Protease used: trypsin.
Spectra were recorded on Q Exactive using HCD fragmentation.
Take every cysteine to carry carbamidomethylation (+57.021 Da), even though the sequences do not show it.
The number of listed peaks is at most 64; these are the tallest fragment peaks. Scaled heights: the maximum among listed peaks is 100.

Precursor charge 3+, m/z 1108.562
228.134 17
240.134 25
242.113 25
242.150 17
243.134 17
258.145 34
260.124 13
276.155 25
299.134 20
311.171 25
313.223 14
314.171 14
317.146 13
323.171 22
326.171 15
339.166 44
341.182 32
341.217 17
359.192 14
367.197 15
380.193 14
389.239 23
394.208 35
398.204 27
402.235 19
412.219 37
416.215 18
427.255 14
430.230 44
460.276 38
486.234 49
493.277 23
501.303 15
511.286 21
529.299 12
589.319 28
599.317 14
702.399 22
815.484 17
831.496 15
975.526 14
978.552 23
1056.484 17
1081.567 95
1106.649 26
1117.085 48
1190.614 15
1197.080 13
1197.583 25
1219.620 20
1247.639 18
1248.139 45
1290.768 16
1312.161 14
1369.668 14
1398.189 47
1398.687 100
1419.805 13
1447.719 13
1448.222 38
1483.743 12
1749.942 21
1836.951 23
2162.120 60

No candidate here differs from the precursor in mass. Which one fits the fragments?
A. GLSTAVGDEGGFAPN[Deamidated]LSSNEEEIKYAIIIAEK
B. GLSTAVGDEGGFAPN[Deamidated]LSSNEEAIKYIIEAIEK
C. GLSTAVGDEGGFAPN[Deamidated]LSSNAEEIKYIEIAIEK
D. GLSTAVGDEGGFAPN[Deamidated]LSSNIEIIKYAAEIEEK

GLSTAVGDEGGFAPN[Deamidated]LSSNEEAIKYIIEAIEK, choice B. Matched b and y ions stand at 20 for A, 25 for B, 23 for C and 17 for D.

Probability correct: 98%
Assignments: 228.13: internal AVG, 240.13: b3-H2O, 242.11: internal STA-H2O, 243.13: internal IE, 258.15: b3, 260.12: internal STA, 276.16: y2, 313.22: internal AIK, 314.17: internal EAI, 326.17: internal PN[Deamidated]L, 341.18: b4-H2O, 359.19: b4, 389.24: y3, 402.24: a5, 412.22: b5-H2O, 427.26: internal IIEA, 430.23: b5, 460.28: y4, 501.30: a6, 511.29: b6-H2O, 529.30: b6, 589.32: y5, 702.40: y6, 815.48: y7, 975.53: y17(2+), 978.55: y8, 1081.57: y19(2+), 1106.65: y9, 1117.09: y20(2+), 1190.61: y21(2+), 1247.64: y23(2+), 1248.14: y23(2+) iso1, 1290.77: y11, 1312.16: y24(2+), 1369.67: y25(2+), 1398.19: y26(2+), 1398.69: y26(2+) iso1, 1419.81: y12, 1447.72: y27(2+), 1448.22: y27(2+) iso1, 1836.95: y16, 2162.12: y19